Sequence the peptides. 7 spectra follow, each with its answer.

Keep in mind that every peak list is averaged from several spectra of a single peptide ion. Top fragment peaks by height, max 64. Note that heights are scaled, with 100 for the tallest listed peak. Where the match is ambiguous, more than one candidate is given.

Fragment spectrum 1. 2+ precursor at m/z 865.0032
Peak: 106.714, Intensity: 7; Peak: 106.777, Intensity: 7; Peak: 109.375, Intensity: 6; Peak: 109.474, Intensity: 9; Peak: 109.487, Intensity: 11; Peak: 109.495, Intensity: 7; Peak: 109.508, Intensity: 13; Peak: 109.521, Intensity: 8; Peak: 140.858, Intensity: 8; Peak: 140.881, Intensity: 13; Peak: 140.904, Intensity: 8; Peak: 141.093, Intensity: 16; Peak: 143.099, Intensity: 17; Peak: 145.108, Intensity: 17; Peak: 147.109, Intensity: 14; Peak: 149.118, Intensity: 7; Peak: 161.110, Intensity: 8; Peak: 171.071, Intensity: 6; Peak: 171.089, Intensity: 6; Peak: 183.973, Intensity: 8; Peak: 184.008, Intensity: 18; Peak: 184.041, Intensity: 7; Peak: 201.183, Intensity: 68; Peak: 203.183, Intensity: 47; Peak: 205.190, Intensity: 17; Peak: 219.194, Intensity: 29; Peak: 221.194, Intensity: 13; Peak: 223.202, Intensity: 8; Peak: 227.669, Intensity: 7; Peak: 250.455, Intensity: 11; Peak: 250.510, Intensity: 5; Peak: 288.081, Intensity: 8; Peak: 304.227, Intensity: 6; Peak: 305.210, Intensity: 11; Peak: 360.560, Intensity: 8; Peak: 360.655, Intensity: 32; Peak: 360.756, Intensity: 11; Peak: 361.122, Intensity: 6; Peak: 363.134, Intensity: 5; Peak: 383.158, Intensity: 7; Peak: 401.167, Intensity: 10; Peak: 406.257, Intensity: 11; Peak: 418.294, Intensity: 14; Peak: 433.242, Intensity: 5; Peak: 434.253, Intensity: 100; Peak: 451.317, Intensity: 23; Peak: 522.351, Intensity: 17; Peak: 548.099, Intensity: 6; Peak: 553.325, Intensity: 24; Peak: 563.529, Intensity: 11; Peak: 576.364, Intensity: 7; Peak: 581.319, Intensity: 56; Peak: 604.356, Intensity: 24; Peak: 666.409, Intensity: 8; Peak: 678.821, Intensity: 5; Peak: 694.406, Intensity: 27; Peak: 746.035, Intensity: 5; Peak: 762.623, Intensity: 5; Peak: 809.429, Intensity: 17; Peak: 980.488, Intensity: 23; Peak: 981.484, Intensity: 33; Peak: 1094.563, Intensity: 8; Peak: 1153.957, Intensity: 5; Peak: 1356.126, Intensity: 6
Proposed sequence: [iTRAQ8plex]-EFLN[Deamidated]GDLIAK[iTRAQ8plex]
How sure: 99%
Protein: Photosystem I reaction center subunit III, chloroplastic (PSAF, Q9SHE8)
Interpreted peaks:
288.081 → int N[Deamidated]GD
305.210 → intact tag
401.167 → int LN[Deamidated]GD
406.257 → a1
434.253 → b1
451.317 → y1
522.351 → y2
553.325 → a2
581.319 → b2
666.409 → a3
694.406 → b3
809.429 → b4
981.484 → b6
1094.563 → b7

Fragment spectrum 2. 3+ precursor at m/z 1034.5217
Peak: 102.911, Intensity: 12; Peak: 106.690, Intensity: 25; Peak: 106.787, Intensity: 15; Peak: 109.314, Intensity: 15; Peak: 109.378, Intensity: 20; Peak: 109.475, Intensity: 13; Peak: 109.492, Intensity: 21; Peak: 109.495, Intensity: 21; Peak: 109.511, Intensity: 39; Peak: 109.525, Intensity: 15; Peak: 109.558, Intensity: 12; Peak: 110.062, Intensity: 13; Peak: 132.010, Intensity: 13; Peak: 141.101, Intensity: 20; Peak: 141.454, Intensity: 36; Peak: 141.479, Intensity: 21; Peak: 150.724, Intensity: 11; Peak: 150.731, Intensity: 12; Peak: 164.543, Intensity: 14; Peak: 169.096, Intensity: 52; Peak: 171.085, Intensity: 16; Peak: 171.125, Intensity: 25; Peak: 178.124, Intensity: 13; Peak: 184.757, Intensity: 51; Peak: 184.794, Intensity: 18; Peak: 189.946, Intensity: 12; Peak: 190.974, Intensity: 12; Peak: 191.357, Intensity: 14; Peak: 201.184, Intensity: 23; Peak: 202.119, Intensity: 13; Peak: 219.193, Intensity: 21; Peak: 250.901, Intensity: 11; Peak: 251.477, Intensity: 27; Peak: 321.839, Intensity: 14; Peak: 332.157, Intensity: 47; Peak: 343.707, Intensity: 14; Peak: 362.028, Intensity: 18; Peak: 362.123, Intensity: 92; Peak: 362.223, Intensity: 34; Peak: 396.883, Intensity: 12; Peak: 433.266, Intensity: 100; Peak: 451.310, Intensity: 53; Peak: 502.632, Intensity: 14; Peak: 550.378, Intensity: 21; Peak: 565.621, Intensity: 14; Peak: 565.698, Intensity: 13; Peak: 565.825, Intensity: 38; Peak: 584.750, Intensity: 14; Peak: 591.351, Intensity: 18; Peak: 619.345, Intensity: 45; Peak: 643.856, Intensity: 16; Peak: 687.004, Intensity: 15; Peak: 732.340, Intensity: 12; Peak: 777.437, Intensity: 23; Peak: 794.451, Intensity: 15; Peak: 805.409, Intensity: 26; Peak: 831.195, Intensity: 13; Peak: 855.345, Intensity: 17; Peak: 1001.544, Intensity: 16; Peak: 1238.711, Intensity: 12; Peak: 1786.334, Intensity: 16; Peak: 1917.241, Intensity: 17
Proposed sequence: [iTRAQ8plex]-QWWFGGGTDFTPAYIFEEDVK[iTRAQ8plex]
How sure: 90%
Interpreted peaks:
332.157 → int PAY
433.266 → b1
451.310 → y1
550.378 → y2
591.351 → a2
619.345 → b2
777.437 → a3
794.451 → y4
805.409 → b3

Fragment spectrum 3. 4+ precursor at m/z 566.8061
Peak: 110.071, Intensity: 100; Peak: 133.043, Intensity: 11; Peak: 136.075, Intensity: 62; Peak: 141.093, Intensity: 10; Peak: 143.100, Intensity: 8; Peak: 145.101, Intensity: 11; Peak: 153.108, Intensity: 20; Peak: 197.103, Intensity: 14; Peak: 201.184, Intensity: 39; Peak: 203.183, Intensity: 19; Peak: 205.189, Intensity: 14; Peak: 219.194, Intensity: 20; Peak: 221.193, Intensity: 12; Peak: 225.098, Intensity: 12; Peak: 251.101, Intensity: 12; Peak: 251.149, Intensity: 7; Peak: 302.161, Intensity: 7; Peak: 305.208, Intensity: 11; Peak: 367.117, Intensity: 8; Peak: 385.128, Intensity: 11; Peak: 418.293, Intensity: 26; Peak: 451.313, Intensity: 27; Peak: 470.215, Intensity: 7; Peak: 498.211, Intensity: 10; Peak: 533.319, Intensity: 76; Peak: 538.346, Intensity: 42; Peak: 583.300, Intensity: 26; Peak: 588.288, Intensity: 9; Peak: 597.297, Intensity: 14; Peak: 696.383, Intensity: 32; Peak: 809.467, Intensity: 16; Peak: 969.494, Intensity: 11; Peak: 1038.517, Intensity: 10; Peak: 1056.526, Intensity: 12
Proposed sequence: [iTRAQ8plex]-IDYLC[Carbamidomethyl]SHLC[Carbamidomethyl]FLSK[iTRAQ8plex]
How sure: 99%
Protein: Myrosinase 1 (TGG1, P37702)
Interpreted peaks:
110.071 → imm H
133.043 → imm C(cam)
136.075 → imm Y
197.103 → int SH-CO
225.098 → int SH
251.149 → int HL
305.208 → intact tag
367.117 → int C[Carbamidomethyl]SH-H2O
385.128 → int C[Carbamidomethyl]SH
418.293 → b1
451.313 → y1
498.211 → int LC[Carbamidomethyl]SH
533.319 → b2
538.346 → y2
588.288 → b7-H2O^2
597.297 → b7^2
696.383 → b3
809.467 → b4
969.494 → b5
1038.517 → b6-H2O
1056.526 → b6

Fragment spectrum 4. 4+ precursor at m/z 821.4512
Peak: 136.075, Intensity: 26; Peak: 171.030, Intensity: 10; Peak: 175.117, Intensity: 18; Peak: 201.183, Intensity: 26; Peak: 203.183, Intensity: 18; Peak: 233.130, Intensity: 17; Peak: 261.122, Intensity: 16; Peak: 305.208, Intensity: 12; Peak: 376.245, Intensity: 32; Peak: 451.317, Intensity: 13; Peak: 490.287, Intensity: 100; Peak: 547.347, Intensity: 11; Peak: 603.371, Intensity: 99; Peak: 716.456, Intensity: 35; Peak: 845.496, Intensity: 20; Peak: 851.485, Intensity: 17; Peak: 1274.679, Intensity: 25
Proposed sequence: [iTRAQ8plex]-ANILESSSQEVGGK[iTRAQ8plex]PYYYLSVLTR
How sure: 90%
Protein: Oxygen-evolving enhancer protein 2-1, chloroplastic (PSBP1, Q42029)
Interpreted peaks:
136.075 → imm Y
175.117 → y1
233.130 → int PY-CO
261.122 → int PY
305.208 → intact tag
376.245 → b1
490.287 → b2
547.347 → int GGK[iTRAQ8plex]
603.371 → b3
716.456 → b4
845.496 → b5
851.485 → y7
1274.679 → y10

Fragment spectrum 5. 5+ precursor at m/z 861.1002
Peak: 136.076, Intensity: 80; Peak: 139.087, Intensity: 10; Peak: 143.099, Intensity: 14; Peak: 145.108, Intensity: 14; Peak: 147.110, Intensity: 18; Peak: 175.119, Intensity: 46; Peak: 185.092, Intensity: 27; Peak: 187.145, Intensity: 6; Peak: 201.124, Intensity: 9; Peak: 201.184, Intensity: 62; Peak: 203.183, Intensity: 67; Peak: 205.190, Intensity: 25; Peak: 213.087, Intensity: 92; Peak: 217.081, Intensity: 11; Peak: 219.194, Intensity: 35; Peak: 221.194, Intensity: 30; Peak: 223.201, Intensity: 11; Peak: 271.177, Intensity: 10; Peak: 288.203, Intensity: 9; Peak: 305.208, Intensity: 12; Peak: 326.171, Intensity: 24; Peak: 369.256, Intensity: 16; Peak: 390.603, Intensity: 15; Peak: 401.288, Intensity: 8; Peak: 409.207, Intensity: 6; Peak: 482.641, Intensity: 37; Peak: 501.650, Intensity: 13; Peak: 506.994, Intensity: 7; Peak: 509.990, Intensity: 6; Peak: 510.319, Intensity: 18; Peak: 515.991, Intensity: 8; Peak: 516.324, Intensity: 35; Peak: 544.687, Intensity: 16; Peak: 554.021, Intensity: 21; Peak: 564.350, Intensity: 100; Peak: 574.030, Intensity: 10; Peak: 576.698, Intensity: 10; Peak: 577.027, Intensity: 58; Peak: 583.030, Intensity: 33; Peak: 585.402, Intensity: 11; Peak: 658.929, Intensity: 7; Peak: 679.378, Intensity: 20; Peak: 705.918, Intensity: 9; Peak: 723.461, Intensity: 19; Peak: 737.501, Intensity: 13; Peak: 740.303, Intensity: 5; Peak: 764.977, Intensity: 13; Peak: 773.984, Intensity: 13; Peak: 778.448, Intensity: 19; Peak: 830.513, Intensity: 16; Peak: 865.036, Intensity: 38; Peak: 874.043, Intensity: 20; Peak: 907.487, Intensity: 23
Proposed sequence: [iTRAQ8plex]-K[iTRAQ8plex]K[iTRAQ8plex]FETLSYLPDLSDVELAK[iTRAQ8plex]EVDYLLR
How sure: 99%
Interpreted peaks:
136.076 → imm Y
175.119 → y1
185.092 → int PD-CO
201.124 → int LS
213.087 → int PD
271.177 → y2-NH3
288.203 → y2
305.208 → intact tag
326.171 → int LPD
369.256 → b1^2
390.603 → b2^3
401.288 → y3
482.641 → b4^3
516.324 → b5^3
554.021 → b6^3
564.350 → y4
583.030 → b7^3
585.402 → b2^2
658.929 → b3^2
679.378 → y5
705.918 → y9^2
723.461 → b4^2
737.501 → b1
764.977 → b5-H2O^2
773.984 → b5^2
778.448 → y6
830.513 → b6^2
865.036 → b7-H2O^2
874.043 → b7^2
907.487 → y7

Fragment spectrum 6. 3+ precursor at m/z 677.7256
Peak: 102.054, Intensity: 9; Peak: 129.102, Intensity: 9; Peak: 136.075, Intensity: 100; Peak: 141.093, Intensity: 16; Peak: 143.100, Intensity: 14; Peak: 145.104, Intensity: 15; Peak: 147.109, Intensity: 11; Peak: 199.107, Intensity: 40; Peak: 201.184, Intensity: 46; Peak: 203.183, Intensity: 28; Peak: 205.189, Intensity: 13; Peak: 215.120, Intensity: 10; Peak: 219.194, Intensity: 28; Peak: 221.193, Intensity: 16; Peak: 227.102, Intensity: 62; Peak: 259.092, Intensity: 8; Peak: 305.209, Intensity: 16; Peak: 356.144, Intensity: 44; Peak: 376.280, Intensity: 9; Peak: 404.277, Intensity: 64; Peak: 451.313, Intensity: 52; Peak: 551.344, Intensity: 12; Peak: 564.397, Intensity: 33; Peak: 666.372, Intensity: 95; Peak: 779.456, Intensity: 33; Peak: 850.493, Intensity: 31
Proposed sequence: [iTRAQ8plex]-VFDLAPEEYVLK[iTRAQ8plex]
How sure: 99%
Interpreted peaks:
102.054 → imm E
136.075 → imm Y
199.107 → int PE-CO
227.102 → int PE
259.092 → int EE
305.209 → intact tag
356.144 → int PEE
376.280 → a1
404.277 → b1
451.313 → y1
551.344 → b2
564.397 → y2
666.372 → b3
779.456 → b4
850.493 → b5

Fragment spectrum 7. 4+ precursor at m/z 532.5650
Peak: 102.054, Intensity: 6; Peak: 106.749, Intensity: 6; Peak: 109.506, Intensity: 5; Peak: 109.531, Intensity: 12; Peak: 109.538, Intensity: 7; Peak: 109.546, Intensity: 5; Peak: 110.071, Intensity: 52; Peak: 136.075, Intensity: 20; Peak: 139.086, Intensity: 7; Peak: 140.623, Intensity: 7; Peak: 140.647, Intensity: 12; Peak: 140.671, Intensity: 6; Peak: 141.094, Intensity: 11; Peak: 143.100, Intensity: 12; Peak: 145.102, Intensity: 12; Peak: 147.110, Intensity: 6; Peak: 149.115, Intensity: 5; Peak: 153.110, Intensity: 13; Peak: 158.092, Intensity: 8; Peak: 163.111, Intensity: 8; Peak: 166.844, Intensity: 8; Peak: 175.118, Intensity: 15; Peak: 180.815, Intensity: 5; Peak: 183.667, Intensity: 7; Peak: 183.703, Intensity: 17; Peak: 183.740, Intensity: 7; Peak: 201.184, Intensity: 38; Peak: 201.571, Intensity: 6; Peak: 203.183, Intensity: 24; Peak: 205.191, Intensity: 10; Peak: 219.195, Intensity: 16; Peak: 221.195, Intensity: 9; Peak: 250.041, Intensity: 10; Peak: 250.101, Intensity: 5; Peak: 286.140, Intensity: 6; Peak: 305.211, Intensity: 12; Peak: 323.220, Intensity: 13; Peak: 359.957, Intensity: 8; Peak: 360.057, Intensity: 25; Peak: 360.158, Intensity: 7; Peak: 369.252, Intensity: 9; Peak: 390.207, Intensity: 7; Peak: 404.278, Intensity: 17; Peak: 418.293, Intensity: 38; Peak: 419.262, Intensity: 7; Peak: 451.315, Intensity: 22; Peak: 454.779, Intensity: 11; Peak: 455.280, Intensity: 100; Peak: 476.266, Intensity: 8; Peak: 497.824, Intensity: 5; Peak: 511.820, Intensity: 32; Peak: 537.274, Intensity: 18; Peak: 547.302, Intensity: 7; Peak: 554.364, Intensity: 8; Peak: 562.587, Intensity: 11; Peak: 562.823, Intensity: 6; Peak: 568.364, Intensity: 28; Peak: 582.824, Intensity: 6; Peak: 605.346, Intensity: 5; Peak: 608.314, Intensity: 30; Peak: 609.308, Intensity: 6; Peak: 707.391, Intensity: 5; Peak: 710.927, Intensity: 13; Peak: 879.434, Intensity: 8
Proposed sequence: [iTRAQ8plex]-K[iTRAQ8plex]GDLLLGDVAFQSR
How sure: 99%
Protein: Mitochondrial outer membrane protein porin 1 (VDAC1, Q9SRH5)
Interpreted peaks:
158.092 → y1-NH3
175.118 → y1
286.140 → int GDL
305.211 → intact tag
369.252 → b1^2
390.207 → y3
455.280 → b3^2
511.820 → b4^2
537.274 → y4
568.364 → b5^2
608.314 → y5
609.308 → y5 M+1
707.391 → y6
710.927 → b8^2
879.434 → y8

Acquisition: The sample was obtained from Arabidopsis thaliana. Tandem mass spectra were obtained by HCD.